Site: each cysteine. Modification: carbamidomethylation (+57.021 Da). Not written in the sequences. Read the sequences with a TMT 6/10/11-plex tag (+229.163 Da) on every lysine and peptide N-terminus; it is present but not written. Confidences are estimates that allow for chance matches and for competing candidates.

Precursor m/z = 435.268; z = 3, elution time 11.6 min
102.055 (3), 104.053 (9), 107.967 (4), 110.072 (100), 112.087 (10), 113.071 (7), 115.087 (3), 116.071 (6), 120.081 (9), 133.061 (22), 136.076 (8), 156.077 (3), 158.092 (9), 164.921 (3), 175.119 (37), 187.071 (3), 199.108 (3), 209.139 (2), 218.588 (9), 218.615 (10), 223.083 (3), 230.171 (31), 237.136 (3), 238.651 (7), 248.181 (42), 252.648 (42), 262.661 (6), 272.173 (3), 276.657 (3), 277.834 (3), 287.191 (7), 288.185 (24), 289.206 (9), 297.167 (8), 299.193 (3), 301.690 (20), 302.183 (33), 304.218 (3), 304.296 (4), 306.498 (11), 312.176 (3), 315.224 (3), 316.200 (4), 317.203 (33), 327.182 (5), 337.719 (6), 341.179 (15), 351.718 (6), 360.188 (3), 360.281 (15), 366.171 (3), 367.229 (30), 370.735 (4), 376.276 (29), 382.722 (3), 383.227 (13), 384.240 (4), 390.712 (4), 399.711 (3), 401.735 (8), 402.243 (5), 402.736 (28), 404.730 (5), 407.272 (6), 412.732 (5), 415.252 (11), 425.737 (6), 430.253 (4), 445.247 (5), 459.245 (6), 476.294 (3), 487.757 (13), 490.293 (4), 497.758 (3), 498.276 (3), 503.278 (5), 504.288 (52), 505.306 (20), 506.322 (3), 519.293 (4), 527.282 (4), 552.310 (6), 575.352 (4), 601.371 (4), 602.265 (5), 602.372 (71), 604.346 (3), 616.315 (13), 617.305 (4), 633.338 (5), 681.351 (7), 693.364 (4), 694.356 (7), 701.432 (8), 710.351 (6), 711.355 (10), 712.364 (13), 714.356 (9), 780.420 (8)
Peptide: HHVVPEK, 0.85
Chemical formula: C54[13C]8H100N14[15N]2O14; Monoisotopic mass: 1302.7814 Da; Intensity explained: 38%; Cleavages seen: 5 of 6; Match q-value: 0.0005; Neutral mass: 1302.782 Da
Peaks accounted for:
* 102.055 = imm E
* 110.072 = imm H
* 230.171 = tag ion
* 252.648 = b2++
* 301.690 = y3++
* 302.183 = b3++
* 351.718 = b4++
* 367.229 = b1
* 376.276 = y1
* 476.294 = a2
* 504.288 = b2
* 602.372 = y3

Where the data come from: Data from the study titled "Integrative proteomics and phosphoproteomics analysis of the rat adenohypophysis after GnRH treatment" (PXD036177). The sample was taken from Rattus norvegicus. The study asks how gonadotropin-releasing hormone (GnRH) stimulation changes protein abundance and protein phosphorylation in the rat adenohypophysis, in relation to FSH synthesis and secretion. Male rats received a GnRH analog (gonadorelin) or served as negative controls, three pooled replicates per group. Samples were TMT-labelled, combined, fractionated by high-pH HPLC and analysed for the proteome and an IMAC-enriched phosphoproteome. Recorded for this sample: material: adenohypophysis; multiplexed conditions: negative control and GnRH (gonadorelin) treated. Cleavage enzyme: trypsin. For these measurements the instrument was Q Exactive HF and fragmentation was done by HCD.